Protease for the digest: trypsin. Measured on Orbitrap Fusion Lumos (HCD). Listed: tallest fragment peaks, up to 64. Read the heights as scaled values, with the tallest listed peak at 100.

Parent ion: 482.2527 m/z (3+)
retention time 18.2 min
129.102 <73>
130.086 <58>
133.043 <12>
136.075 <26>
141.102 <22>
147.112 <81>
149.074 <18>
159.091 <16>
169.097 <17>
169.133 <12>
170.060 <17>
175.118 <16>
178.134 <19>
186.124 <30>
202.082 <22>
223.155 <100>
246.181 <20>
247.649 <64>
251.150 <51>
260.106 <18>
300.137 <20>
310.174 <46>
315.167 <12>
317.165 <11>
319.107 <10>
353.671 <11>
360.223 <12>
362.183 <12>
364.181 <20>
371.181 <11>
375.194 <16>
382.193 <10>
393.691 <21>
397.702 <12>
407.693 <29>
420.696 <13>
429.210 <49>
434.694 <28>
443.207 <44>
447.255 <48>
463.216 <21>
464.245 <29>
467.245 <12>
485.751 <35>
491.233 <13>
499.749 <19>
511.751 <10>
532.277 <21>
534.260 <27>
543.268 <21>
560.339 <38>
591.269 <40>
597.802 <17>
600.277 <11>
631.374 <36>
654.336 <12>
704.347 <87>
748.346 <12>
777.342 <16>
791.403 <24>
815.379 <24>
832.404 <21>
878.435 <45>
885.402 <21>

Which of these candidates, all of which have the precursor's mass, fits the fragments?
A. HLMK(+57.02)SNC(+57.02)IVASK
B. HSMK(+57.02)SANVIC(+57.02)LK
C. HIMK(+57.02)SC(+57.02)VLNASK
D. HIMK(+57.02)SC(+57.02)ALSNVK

Answer: D
How many b and y ions match? 8 for A, 2 for B, 10 for C and 19 for D.

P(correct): 0.90
Identified fragments: 223.155 a2, 147.112 y1, 129.102 y1-H2O, 130.086 y1-NH3, 251.150 b2, 447.255 y4, 878.435 y8, 443.207 b7^2+, 560.339 y5, 631.374 y6, 407.693 b6^2+, 434.694 b7-NH3^2+, 534.260 b9-H2O^2+, 791.403 y7, 202.082 int. SN, 543.268 b9^2+, 885.402 b7, 532.277 y9^2+, 246.181 y2, 364.181 b3-H2O, 499.749 b8^2+, 597.802 y10^2+, 491.233 b8-NH3^2+, 360.223 y3, 315.167 int. LSN, 133.043 C(cam) immonium, 654.336 b5, 600.277 b10^2+, 317.165 int. MK(+57.02), 319.107 int. SC(+57.02)A, 382.193 b3